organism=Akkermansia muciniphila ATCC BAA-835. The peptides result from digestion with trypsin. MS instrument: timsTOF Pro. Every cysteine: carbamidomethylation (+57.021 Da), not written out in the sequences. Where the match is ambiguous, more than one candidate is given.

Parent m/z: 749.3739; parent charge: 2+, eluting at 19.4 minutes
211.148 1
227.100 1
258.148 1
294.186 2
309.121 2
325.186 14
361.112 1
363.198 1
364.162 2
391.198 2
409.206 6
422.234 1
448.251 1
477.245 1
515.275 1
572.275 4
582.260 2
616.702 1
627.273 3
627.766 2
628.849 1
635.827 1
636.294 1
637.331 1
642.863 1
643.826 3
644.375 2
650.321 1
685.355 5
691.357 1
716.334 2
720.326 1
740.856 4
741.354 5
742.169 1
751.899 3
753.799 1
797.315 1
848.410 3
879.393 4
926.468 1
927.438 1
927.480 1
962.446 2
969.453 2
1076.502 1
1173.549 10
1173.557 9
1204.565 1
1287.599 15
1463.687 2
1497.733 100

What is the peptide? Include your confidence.
PLNPNNYLYDFK (99%)

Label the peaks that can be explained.
294.186 → y2
409.206 → y3
572.275 → y4
685.355 → y5
848.410 → y6
962.446 → y7
1076.502 → y8
1173.557 → y9
1287.599 → y10
211.148 → b2
325.186 → b3
422.234 → b4
650.321 → b6
926.468 → b8
1204.565 → b10
391.198 → y3-18
740.856 → precursor-17^2+
1497.733 → precursor
741.354 → precursor-17^2+ isotope

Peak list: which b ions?
b2, b3, b4, b6, b8 and b10.

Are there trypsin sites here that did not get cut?
It has none.

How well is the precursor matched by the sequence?
The deviation from the calculated m/z of 749.3723 is +2.2 ppm.